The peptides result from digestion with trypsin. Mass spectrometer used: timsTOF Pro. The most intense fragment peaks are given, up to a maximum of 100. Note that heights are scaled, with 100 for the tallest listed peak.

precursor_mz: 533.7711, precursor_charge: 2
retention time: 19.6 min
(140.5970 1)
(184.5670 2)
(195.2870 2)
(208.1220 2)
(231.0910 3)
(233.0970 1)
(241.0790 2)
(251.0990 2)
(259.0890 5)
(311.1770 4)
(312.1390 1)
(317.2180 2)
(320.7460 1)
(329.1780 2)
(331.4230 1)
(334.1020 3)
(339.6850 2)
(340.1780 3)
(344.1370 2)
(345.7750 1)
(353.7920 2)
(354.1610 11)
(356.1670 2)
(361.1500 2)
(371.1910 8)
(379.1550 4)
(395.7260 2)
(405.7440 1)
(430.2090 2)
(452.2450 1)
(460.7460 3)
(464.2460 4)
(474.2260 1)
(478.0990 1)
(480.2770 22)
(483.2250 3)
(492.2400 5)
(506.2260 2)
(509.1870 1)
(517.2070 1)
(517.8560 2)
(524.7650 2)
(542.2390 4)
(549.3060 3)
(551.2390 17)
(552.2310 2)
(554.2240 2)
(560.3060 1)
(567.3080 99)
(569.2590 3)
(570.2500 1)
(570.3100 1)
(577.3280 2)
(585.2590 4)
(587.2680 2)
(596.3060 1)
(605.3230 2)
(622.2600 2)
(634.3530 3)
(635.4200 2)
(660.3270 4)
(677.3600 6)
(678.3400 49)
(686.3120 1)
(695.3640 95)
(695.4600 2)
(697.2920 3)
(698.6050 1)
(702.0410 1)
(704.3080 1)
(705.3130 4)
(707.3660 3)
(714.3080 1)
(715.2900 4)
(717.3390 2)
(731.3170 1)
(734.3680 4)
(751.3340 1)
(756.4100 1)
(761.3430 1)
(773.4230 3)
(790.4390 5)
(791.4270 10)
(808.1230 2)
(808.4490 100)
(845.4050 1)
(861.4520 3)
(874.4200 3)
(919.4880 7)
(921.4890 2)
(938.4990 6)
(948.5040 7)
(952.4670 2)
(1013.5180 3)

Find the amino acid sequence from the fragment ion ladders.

Precursor: m/z 533.7711; charge: 2+; neutral mass: 1065.528 Da.

Here is the y series, read from the C-terminus and starting from water plus a proton (19.018):
y(n) 317.2180: +298.2002 = an open gap
y(n) 480.2770: +163.0590 = Y
y(n) 567.3080: +87.0310 = S
y(n) 695.3640: +128.0560 = Q
y(n) 808.4490: +113.0850 = L/I
Gap from the last y ion to MH+: 258.09 = possibly E + E

The b series goes from the N-terminus, and its starting value is a proton (1.007):
b2 259.0890: +258.0817 = possibly E + E
b(n) 587.2680: +328.1790 = an open gap

Partial sequence: [258.0817]LQSY[298.2002]. Each L may be isoleucine.

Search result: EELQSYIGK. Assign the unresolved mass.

Gap 258.0817 -> EE (258.085)
Gap 298.2002 -> IGK (298.200)
Peptide mass: 1065.534 Da (calculated).

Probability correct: 99%
Ion assignments: 808.4490 = y7, 567.3080 = y5, 695.3640 = y6, 678.3400 = y6-17, 480.2770 = y4, 354.1610 = b3-18, 791.4270 = y7-17, 371.1910 = internal ELQ, 919.4880 = y8-18, 677.3600 = y6-18, 259.0890 = b2, 492.2400 = internal LQSY, 790.4390 = y7-18, 379.1550 = internal QSY, 231.0910 = a2, 569.2590 = b5-18, 549.3060 = y5-18, 524.7650 = parent-18^2+, 251.0990 = internal SY, 395.7260 = y7-18^2+, 329.1780 = internal LQS, 317.2180 = y3, 361.1500 = internal QSY-18, 587.2680 = b5, 241.0790 = b2-18, 845.4050 = b7-18